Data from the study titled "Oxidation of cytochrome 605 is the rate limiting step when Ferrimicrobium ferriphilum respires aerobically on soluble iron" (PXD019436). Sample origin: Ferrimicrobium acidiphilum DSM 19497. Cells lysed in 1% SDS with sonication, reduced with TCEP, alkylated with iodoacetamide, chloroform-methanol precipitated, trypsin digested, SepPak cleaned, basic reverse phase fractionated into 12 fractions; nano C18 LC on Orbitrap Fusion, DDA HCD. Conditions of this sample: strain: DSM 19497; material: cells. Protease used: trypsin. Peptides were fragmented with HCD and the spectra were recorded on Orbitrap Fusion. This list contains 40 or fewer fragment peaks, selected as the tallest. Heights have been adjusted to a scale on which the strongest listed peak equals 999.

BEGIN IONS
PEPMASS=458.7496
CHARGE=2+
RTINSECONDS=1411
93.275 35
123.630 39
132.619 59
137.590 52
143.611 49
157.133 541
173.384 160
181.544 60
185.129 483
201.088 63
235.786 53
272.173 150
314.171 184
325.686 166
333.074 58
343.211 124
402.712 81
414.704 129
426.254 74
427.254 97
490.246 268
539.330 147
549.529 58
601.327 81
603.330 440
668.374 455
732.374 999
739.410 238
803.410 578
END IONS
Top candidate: LAELM[+15.9949]APR
Confidence in the match: almost certain
Other contenders: none
Modifications: oxidation on M5 | Formula: C39H69N11O12S | Precursor error: -0.2 ppm | Intensity explained: 81% | Bonds covered: 6 of 7 | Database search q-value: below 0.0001 | Protein match: CinA-like protein (cinA, A0A0D8FVT7) | Position in protein: 189-196 | Measured neutral mass: 915.485 Da | Stretches of unproven order: P7-R8
Fragment annotation: {"y2": 272.173, "y3": 343.211, "y4": 490.246, "y5": 603.330, "y6": 732.374, "y7": 803.410, "b2": 185.129, "b3": 314.171, "b4": 427.254, "y5-CH4SO": 539.330, "y6-CH4SO": 668.374, "y7-CH4SO": 739.410, "a2": 157.133, "internal-AE": 201.088}